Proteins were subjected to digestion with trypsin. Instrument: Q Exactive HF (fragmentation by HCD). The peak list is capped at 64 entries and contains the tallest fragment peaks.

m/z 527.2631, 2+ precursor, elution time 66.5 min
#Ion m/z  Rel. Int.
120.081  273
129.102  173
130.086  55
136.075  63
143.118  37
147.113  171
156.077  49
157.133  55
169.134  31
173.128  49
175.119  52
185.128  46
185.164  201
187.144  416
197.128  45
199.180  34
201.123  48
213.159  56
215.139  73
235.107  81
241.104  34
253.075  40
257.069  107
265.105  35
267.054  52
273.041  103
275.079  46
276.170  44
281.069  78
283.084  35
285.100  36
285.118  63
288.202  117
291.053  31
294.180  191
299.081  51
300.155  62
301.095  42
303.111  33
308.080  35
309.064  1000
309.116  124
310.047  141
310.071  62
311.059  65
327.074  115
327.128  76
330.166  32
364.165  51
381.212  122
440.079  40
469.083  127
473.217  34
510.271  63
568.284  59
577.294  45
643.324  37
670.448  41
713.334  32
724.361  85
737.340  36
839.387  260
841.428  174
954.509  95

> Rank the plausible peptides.
TIDFSSDLR 98%

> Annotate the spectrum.
120.081 Imm-F, 175.119 y1, 187.144 a2, 197.128 b2-H2O, 215.139 b2, 288.202 y2, 330.166 b3, 577.294 y5, 724.361 y6, 839.387 y7

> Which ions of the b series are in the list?
b2 and b3.

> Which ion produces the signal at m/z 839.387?
Assignment for m/z 839.387: y7, i.e. the last 7 residues (DFSSDLR), charge 1+.

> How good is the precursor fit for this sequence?
The computed m/z is 527.2642; the error is therefore -2.1 ppm.